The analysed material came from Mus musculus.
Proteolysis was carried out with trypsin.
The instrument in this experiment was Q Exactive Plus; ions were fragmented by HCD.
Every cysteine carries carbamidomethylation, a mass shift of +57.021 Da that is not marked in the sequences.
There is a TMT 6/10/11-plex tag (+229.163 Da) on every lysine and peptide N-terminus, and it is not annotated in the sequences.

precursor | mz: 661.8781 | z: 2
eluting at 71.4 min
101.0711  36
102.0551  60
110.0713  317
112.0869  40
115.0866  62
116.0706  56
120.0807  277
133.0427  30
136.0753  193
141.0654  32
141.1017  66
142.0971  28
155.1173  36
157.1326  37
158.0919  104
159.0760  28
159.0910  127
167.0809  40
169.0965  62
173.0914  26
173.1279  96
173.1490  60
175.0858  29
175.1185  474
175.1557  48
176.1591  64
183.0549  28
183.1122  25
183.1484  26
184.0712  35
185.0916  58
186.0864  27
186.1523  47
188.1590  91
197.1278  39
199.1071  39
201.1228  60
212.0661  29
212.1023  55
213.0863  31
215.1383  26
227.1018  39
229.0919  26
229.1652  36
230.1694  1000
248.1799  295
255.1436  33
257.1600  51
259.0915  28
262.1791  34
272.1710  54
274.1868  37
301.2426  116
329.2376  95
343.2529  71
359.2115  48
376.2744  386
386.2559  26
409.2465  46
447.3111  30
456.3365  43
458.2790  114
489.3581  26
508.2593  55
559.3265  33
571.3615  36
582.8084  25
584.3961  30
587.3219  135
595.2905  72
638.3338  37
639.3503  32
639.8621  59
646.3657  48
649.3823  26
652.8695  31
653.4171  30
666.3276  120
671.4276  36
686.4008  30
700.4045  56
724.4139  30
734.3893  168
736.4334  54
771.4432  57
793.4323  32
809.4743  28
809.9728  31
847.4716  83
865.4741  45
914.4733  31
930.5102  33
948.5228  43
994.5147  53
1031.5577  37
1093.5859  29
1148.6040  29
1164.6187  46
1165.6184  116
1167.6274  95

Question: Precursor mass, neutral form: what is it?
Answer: 1321.742 Da; that is (m/z − 1.00728) times 2.

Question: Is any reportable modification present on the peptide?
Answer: No, none.

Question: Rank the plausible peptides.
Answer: VEEFLTTVR
Assignment confidence: 99%
Other possibilities: none in contention

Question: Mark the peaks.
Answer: 175.1185 = y1, 274.1868 = y2, 736.4334 = y6, 865.4741 = y7, 994.5147 = y8, 329.2376 = b1, 458.2790 = b2, 587.3219 = b3, 734.3893 = b4, 847.4716 = b5, 948.5228 = b6, 158.0919 = y1-NH3, 257.1600 = y2-NH3, 930.5102 = b6-H2O, 1031.5577 = b7-H2O, 301.2426 = a1, 559.3265 = a3, 652.8695 = precursor-H2O 2+, 102.0551 = E immonium, 112.0869 = R-NH3 immonium, 120.0807 = F immonium, 230.1694 = whole tag

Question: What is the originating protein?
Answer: Death-inducer obliterator 1 (Dido1, Q8C9B9), residues 72 to 80.